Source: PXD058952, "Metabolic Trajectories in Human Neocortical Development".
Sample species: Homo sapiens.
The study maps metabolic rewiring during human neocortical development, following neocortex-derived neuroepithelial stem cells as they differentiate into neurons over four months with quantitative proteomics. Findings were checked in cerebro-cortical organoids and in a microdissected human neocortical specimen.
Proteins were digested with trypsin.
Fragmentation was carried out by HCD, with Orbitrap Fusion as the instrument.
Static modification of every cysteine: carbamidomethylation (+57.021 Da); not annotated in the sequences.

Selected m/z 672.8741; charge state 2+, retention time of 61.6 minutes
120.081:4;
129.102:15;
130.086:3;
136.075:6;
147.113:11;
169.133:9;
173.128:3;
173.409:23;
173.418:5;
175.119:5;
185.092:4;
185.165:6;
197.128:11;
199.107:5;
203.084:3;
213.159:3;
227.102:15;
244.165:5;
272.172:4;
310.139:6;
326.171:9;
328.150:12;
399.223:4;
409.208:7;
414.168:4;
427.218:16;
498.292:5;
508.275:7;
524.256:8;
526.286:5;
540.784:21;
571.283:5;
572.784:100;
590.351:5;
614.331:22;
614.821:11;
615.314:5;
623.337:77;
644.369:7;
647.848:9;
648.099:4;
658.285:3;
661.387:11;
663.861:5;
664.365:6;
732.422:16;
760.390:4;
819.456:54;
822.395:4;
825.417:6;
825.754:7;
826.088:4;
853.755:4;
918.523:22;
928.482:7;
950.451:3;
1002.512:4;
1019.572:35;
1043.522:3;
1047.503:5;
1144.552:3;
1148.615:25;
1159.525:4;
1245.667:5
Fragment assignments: 623.337 -> y12(2+), 819.456 -> y8, 1019.572 -> y10, 1148.615 -> y11, 918.523 -> y9, 614.331 -> y12-H2O(2+), 427.218 -> b4, 732.422 -> y7, 227.102 -> int(PE), 129.102 -> y1-H2O, 328.150 -> int(PET), 197.128 -> b2, 661.387 -> y6, 614.821 -> y12-NH3(2+), 147.113 -> y1, 326.171 -> b3, 169.133 -> a2, 508.275 -> b5-H2O, 409.208 -> b4-H2O, 664.365 -> precursor-H2O(2+)+i, 310.139 -> int(PET-H2O), 663.861 -> precursor-H2O(2+), 1245.667 -> y12, 199.107 -> int(PE-CO), 498.292 -> a5, 526.286 -> b5, 590.351 -> y5, 399.223 -> a4, 130.086 -> y1-NH3
Best match: VPETVSAATQTIK (prob. 99%)
Monoisotopic mass: 1343.7296 Da
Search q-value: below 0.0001
Species: Homo sapiens
Observed mass: 1343.734 Da